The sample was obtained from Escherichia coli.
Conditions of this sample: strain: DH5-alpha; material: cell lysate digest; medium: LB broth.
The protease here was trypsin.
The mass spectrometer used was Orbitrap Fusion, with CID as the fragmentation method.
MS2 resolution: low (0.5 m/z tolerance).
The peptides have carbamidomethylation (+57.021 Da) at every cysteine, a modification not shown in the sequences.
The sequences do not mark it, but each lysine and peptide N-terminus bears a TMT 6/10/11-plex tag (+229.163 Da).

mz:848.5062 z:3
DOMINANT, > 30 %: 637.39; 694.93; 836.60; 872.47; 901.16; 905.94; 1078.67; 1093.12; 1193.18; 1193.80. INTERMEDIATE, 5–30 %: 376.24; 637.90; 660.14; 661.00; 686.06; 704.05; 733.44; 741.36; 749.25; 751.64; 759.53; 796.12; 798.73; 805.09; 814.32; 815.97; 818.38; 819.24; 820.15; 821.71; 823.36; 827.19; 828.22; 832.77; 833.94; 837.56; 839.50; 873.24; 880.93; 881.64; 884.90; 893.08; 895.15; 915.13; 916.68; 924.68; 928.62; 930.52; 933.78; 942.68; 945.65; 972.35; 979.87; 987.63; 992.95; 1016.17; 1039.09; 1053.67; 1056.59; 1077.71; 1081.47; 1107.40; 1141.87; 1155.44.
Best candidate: ESITVLPADDKGPVSVTK
Confidence: 99%
Mods: only the fixed ones
Molecular formula: C105[13C]12H198N23[15N]3O35
Monoisotopic mass: 2542.4827 Da
Explained intensity: 32%
Bonds covered: 9 of 17
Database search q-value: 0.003
From protein: Valine--tRNA ligase (valS, Q8XCB3)
Location: 851-868
Taxon: Escherichia coli
Precursor neutral mass: 2542.497 Da
Fragment assignments: 836.60 y_12^2, 637.39 y_8^2, 694.93 y_9^2, 1093.12 y_17^2, 872.47 b_6, 1155.44 b_9, 942.68 y_14^2, 759.53 b_5, 660.14 b_4, 893.08 y_13^2, 814.32 b_11^2, 741.36 b_5-H2O, 376.24 y_1, 992.95 y_15^2